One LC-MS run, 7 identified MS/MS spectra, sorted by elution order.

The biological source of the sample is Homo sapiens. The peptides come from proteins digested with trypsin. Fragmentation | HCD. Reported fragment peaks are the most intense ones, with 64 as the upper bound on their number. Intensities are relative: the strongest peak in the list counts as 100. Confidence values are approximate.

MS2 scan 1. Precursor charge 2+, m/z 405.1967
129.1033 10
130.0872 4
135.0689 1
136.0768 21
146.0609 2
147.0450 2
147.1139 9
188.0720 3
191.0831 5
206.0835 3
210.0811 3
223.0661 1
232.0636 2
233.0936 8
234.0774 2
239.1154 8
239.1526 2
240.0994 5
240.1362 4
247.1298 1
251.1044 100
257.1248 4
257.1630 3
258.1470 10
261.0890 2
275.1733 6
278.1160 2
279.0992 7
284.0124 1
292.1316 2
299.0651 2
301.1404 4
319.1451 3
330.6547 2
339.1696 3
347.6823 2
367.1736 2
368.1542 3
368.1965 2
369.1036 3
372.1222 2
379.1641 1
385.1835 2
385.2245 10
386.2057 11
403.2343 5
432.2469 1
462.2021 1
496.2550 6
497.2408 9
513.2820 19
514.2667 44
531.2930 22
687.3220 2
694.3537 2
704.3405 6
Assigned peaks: 147.11 -> y1, 275.17 -> y2, 403.23 -> y3, 531.29 -> y4, 694.35 -> y5, 347.68 -> y5^2, 279.10 -> b2, 129.10 -> y1-H2O, 130.09 -> y1-NH3, 257.16 -> y2-H2O, 258.15 -> y2-NH3, 385.22 -> y3-H2O, 386.21 -> y3-NH3, 513.28 -> y4-H2O, 514.27 -> y4-NH3, 339.17 -> y5-NH3^2, 261.09 -> b2-H2O, 251.10 -> a2, 379.16 -> a3, 257.12 -> internal QQ, 292.13 -> internal YQ, 385.18 -> internal QQQ, 136.08 -> imm. Y
Proposed sequence: DYQQQK (0.99)

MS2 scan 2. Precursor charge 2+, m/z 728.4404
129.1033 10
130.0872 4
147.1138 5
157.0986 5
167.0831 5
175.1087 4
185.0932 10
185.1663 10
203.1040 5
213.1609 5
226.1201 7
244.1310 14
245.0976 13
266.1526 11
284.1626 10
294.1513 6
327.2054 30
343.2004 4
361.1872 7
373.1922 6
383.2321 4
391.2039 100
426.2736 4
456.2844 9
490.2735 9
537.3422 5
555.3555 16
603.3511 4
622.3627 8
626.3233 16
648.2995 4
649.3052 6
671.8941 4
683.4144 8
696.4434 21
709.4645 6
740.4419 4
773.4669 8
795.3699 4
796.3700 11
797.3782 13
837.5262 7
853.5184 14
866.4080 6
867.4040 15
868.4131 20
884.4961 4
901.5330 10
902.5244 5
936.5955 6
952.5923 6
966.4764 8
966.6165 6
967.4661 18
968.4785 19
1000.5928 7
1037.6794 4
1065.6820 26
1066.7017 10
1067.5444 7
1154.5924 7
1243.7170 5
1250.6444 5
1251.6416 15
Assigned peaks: 147.11 -> y1, 294.15 -> y2, 391.20 -> y3, 490.27 -> y4, 603.35 -> y5, 773.47 -> y7, 901.53 -> y8, 1000.59 -> y9, 1243.72 -> y11, 622.36 -> y11^2, 671.89 -> y12^2, 213.16 -> b2, 456.28 -> b4, 555.36 -> b5, 683.41 -> b6, 740.44 -> b7, 853.52 -> b8, 966.62 -> b9, 1065.68 -> b10, 129.10 -> y1-H2O, 130.09 -> y1-NH3, 327.21 -> y3-CH4SO, 373.19 -> y3-H2O, 426.27 -> y4-CH4SO, 709.46 -> y7-CH4SO, 837.53 -> y8-CH4SO, 884.50 -> y8-NH3, 936.60 -> y9-CH4SO, 537.34 -> b5-H2O, 185.17 -> a2, 1037.68 -> a10, 696.44 -> precursor-CH4SO^2, 244.13 -> internal DK, 245.10 -> internal PM[Oxidation], 343.20 -> internal VDK
Proposed sequence: IVDKVQGLLVPM[Oxidation]K (0.99)

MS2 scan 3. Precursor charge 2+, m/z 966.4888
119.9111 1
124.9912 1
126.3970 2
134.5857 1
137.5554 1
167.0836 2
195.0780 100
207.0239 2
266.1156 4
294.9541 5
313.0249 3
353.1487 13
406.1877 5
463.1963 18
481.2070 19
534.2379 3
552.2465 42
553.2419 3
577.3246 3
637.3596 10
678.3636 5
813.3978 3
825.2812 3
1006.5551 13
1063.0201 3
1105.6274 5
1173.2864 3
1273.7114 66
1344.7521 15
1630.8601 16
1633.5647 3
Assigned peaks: 577.32 -> y5, 678.36 -> y6, 1006.56 -> y9, 1105.63 -> y10, 1273.71 -> y12, 637.36 -> y12^2, 1344.75 -> y13, 1630.86 -> y16
Proposed sequence: [Acetyl]-QMASQAPAVNTLTESTLK (0.90)

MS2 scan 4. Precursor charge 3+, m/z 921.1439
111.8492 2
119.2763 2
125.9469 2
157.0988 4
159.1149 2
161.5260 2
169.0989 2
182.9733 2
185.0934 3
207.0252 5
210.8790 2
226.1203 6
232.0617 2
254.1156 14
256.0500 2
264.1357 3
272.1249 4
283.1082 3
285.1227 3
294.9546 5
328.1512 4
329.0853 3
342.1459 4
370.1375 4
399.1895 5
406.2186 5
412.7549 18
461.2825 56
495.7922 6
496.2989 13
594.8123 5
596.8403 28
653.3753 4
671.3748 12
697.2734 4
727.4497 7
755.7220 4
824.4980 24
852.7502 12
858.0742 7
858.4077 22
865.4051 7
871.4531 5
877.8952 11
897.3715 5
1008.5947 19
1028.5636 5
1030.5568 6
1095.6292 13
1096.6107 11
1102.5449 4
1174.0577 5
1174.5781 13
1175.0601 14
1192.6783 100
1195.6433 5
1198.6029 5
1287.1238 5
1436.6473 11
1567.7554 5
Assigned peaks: 727.45 -> y6, 824.50 -> y7, 412.75 -> y7^2, 461.28 -> y8^2, 1008.59 -> y9, 1095.63 -> y10, 1192.68 -> y11, 596.84 -> y11^2, 653.38 -> y12^2, 1195.64 -> y23^2, 285.12 -> b2, 495.79 -> y9-H2O^2, 157.10 -> internal SP-CO, 169.10 -> internal PA, 185.09 -> internal SP, 226.12 -> internal PQ, 254.12 -> internal PSS-H2O, 272.12 -> internal PSS, 328.15 -> internal PTE, 399.19 -> internal PTEA
Proposed sequence: [Acetyl]-NQSPTEAEKPASSSLPSSPPPQLLTR (0.90)

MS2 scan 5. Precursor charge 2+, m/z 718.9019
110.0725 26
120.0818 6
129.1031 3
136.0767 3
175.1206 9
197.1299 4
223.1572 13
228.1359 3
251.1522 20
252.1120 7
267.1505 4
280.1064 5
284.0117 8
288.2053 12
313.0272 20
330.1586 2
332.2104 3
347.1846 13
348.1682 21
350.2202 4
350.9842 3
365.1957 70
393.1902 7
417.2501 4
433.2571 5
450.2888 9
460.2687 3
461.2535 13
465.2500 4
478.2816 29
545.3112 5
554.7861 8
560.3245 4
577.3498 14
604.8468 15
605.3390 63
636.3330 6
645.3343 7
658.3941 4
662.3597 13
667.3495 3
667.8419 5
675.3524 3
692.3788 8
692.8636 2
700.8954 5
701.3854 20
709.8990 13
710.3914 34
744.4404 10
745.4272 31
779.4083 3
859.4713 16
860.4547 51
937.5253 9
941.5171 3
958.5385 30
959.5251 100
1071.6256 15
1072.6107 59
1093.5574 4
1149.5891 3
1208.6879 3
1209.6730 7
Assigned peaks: 175.12 -> y1, 288.21 -> y2, 417.25 -> y3, 545.31 -> y4, 658.39 -> y5, 745.43 -> y6, 860.45 -> y7, 959.53 -> y8, 1072.61 -> y9, 1209.67 -> y10, 605.34 -> y10^2, 662.36 -> y11^2, 228.14 -> b2, 365.20 -> b3, 478.28 -> b4, 577.35 -> b5, 692.38 -> b6, 779.41 -> b7, 941.52 -> y8-H2O, 347.18 -> b3-H2O, 348.17 -> b3-NH3, 460.27 -> b4-H2O, 461.25 -> b4-NH3, 560.32 -> b5-NH3, 675.35 -> b6-NH3, 450.29 -> a4, 709.90 -> precursor-H2O^2, 710.39 -> precursor-NH3^2, 223.16 -> internal HL-CO, 251.15 -> internal HL, 252.11 -> internal NH, 350.22 -> internal HLV, 465.25 -> internal HLVD, 110.07 -> imm. H
Proposed sequence: LNHLVDSLQQ[Deamidated]LR (0.95)

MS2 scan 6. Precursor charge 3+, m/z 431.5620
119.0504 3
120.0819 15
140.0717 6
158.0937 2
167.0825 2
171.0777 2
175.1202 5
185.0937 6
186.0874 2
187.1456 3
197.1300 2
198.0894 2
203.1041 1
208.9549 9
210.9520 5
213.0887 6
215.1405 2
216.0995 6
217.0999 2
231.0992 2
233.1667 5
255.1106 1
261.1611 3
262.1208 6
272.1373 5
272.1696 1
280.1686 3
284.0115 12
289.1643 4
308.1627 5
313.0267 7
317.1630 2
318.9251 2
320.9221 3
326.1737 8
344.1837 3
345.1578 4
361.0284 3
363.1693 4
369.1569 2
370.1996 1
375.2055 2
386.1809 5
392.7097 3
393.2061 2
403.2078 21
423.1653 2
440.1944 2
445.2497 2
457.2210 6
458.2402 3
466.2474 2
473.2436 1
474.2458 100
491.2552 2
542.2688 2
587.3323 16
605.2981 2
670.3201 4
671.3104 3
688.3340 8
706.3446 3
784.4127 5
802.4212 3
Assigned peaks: 175.12 -> y1, 289.16 -> y2, 403.21 -> y3, 474.25 -> y4, 587.33 -> y5, 802.42 -> y7, 231.10 -> b2, 344.18 -> b3, 491.26 -> b4, 605.30 -> b5, 706.34 -> b6, 158.09 -> y1-NH3, 272.14 -> y2-NH3, 386.18 -> y3-NH3, 457.22 -> y4-NH3, 784.41 -> y7-H2O, 392.71 -> y7-H2O^2, 393.21 -> y7-NH3^2, 466.25 -> y8-H2O^2, 213.09 -> b2-H2O, 326.17 -> b3-H2O, 473.24 -> b4-H2O, 688.33 -> b6-H2O, 203.10 -> a2, 186.09 -> internal AN, 187.15 -> internal TL-CO, 197.13 -> internal TL-H2O, 198.09 -> internal NT-H2O, 215.14 -> internal TL, 216.10 -> internal NT, 233.17 -> internal LF-CO, 261.16 -> internal LF, 262.12 -> internal FN, 345.16 -> internal FNT-H2O, 363.17 -> internal FNT, 375.21 -> internal LFN, 120.08 -> imm. F
Proposed sequence: ETLFNTLANNR (0.99)

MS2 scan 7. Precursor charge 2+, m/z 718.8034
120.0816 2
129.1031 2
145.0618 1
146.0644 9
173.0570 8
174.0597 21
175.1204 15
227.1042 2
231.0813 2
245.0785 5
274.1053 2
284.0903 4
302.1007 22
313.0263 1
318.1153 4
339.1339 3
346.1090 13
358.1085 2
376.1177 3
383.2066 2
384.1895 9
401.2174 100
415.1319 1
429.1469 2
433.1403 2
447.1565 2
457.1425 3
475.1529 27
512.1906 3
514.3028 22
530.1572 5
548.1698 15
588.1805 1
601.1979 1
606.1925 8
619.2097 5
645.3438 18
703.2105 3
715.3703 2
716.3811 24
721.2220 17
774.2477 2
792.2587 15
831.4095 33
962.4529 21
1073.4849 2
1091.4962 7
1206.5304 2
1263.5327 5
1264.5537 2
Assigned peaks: 175.12 -> y1, 401.22 -> y3, 514.30 -> y4, 645.34 -> y5, 716.38 -> y6, 831.41 -> y7, 962.45 -> y8, 1091.50 -> y9, 1206.53 -> y10, 1263.53 -> y11, 174.06 -> b1, 231.08 -> b2, 346.11 -> b3, 475.15 -> b4, 606.19 -> b5, 721.22 -> b6, 792.26 -> b7, 383.21 -> y3-H2O, 384.19 -> y3-NH3, 1073.48 -> y9-H2O, 457.14 -> b4-H2O, 588.18 -> b5-H2O, 703.21 -> b6-H2O, 774.25 -> b7-H2O, 146.06 -> a1, 318.12 -> a3, 447.16 -> a4, 145.06 -> internal GD-CO, 173.06 -> internal GD, 227.10 -> internal PE, 245.08 -> internal DE, 284.09 -> internal GDE-H2O, 302.10 -> internal GDE, 358.11 -> internal DEM-H2O, 376.12 -> internal DEM, 433.14 -> internal GDEM
Proposed sequence: [Acetyl]-MGDEMDAMIPER (0.99)